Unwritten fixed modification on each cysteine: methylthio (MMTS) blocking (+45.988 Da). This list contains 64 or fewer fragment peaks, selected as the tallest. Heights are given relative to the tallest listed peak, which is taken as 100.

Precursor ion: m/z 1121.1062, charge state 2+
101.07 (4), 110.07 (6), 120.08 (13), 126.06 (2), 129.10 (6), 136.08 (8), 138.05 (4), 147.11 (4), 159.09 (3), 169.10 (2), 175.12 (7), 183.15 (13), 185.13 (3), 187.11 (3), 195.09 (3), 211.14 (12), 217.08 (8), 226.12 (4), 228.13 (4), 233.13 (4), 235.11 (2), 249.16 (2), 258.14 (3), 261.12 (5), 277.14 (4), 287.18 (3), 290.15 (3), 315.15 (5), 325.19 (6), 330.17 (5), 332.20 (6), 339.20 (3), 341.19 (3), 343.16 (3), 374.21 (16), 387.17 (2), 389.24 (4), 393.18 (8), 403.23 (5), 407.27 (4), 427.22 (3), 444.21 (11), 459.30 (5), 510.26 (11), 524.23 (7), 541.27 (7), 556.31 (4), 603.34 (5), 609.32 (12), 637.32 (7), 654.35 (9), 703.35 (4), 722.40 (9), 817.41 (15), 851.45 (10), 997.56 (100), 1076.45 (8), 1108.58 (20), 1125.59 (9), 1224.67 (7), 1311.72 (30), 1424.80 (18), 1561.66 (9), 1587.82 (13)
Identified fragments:
y1 +K: 147.11
y3 +LE: 389.24
y5 +DV: 603.34
y9: 997.56
y11 +VQ: 1224.67
y12 +S: 1311.72
y13 +I: 1424.80
b2 +TD: 217.08
b3 +L: 330.17
b4 +N: 444.21
b5 +P: 541.27
b6 +I: 654.35
b7 +Y: 817.41
y1-H2O: 129.10
y2-H2O: 258.14
y10-NH3: 1108.58
b5-NH3: 524.23
b6-NH3: 637.32
internal SV-H2O: 169.10
internal PI-CO: 183.15
internal SV: 187.11
internal PI: 211.14
internal QP: 226.12
internal LN: 228.13
internal LNP: 325.19
internal DLN: 343.16
internal PIY: 374.21
internal PPSID: 510.26
internal PPSIDV: 609.32
imm Q: 101.07
imm Y: 136.08
Proposed peptide: TDLNPIYISVQPPSIDVLEK
Chance of being right: 0.99
PTMs: none
Chemical formula: C102H165N23O33
Precursor error: +1.7 ppm
Bonds covered: 12 of 19
Protein: Guanylate kinase 1 (A0A8V1ACL2)
Location: 103-122
Stretches of unproven order: T1-D2, V10-Q11, P12-I15, D16-V17, L18-E19

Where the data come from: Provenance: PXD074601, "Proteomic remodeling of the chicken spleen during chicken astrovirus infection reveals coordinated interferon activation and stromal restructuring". The analysed material came from Gallus gallus. Conditions of this sample: strain: specific-pathogen-free White Leghorn; material: spleen; time: 4 days post-infection. Digestion enzyme: trypsin. Analysis was carried out on Q Exactive.